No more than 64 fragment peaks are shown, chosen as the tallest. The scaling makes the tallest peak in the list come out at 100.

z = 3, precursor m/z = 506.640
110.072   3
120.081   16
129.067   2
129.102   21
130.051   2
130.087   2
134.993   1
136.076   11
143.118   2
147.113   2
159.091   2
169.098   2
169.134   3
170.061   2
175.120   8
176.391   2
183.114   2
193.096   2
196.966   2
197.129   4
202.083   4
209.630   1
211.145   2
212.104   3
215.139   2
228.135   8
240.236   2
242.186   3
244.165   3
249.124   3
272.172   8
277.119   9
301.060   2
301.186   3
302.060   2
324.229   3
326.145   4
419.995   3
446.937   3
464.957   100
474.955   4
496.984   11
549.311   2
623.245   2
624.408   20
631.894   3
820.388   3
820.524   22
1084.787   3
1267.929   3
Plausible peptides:
1) (+42.01)-NVSNLKPVPLIGPK - high
Elemental formula: C70H120N18O19 | Matched intensity: 26% | Bond coverage: 6 of 13 | Protein match: Saccharopine dehydrogenase-like oxidoreductase (SCCPDH, Q8NBX0) | Stretches of unproven order: N1-V2, S3-K6, P7-V8, P9-I11
Labelled peaks:
129.067,a1
129.102,y1-18
130.087,y1-17
147.113,y1
228.135,a2
244.165,y2
301.186,y3
624.408,y6
631.894,y12^2+
820.524,y8

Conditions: Organism(s): Homo sapiens. enzyme=trypsin. Note that fragmentation was by HCD.